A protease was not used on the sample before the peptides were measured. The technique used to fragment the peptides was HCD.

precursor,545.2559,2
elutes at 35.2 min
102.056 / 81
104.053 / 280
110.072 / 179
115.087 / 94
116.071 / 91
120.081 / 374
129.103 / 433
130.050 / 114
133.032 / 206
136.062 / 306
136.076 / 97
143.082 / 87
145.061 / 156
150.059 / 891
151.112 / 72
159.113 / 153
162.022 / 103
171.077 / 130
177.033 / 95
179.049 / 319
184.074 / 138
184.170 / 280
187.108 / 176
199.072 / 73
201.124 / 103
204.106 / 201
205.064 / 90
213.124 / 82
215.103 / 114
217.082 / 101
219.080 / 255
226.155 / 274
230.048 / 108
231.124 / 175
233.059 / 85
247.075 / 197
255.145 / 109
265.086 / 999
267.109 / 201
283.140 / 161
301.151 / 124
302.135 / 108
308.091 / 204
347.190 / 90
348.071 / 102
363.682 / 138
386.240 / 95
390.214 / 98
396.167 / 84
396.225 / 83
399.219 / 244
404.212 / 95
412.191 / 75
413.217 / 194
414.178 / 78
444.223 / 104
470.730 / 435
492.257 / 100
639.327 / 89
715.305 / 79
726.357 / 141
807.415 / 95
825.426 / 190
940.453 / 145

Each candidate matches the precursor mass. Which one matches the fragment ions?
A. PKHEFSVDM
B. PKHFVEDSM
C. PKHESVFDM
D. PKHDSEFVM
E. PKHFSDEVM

It is A, PKHEFSVDM. Counting the matched b and y ions gives 11 for A, 4 for B, 8 for C, 5 for D and 4 for E.

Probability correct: 0.99
Identified fragments:
  150.059 y1+
  265.086 y2+
  226.155 b2+
  492.257 b4+
  639.327 b5+
  726.357 b6+
  363.682 b6++
  825.426 b7+
  413.217 b7++
  940.453 b8+
  470.730 b8++
  247.075 y2-H2O+
  807.415 b7-H2O+
  404.212 b7-H2O++
  159.113 int SV-CO
  187.108 int SV
  215.103 int VD
  267.109 int HE
  302.135 int SVD
  396.167 int HEF-H2O
  414.178 int HEF
  102.056 imm(E)
  104.053 imm(M)
  110.072 imm(H)
  120.081 imm(F)